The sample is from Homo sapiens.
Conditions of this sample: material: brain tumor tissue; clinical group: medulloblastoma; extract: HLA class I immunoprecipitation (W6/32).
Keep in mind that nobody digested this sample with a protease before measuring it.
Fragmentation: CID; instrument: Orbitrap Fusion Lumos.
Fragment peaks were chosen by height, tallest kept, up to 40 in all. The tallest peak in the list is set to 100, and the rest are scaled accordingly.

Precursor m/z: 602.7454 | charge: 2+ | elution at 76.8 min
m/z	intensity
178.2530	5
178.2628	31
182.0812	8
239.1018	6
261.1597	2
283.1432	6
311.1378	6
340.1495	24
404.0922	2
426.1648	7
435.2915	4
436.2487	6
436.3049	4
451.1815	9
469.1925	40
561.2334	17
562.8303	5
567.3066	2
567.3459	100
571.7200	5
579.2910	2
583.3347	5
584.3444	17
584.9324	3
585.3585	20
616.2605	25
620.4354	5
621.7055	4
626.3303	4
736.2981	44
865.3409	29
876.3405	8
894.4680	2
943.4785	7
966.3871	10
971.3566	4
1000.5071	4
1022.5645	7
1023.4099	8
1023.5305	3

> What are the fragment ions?
y1 +Y 182.0812, y2 +G 239.1018, y3 +T 340.1495, y4 +E 469.1925, y5 +F 616.2605, b2 +FY 311.1378, b3 +D 426.1648, b5 +YF 736.2981, b6 +E 865.3409, b7 +T 966.3871, b8 +G 1023.4099, y4-H2O 451.1815, y7-H2O 876.3405, a2 283.1432

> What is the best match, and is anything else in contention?
FYDYFETGY
Confidence: firm

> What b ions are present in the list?
b2, b3, b5, b6, b7 and b8.

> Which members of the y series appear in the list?
y1, y2, y3, y4 and y5.

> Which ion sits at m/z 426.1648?
Peak m/z 426.1648 -> b3: the first 3 residues (FYD), charge 1+.

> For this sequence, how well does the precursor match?
Compared with the calculated m/z (602.7453), the error amounts to +0.2 ppm.